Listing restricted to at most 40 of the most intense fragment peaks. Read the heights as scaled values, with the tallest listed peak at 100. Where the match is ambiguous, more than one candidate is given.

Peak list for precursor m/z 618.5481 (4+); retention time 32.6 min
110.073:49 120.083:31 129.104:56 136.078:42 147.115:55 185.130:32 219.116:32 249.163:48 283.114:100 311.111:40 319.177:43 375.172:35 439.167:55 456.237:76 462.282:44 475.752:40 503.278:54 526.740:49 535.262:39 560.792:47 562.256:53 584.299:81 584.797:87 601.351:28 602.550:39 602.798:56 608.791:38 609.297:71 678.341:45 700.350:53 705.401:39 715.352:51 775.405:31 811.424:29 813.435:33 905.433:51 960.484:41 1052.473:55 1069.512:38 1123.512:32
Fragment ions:
110.073,Imm-H
136.078,Imm-Y
283.114,a2
311.111,b2
319.177,y3
375.172,b3-CH4SO
439.167,b3
456.237,y4
535.262,y9 2+
584.299,y5
584.797,y10 2+
602.550,p-CH4SO 4+
602.798,p-CH4SO 4+ M+1
678.341,y18 3+
811.424,y7
1069.512,y9
Proposed sequence: M(ox)YQPTHNTNTVVEENIQHSGR
Posterior probability: 0.90
Could also be: none close
Modifications: oxidation on M1
Elemental formula: C102H159N33O37S
Bond coverage: 8 of 20
Observed mass: 2470.163 Da
Order not shown by the fragments: M1-Y2, P4-V11, N15-I16, S19-R21

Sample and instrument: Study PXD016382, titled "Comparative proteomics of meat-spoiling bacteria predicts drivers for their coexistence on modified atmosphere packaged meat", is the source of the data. Sample conditions: material: bacterial cells; medium: meat simulation medium; time: exponential growth phase. Peptides were produced with trypsin as the protease. Note that the data were acquired on Q Exactive HF-X with HCD fragmentation.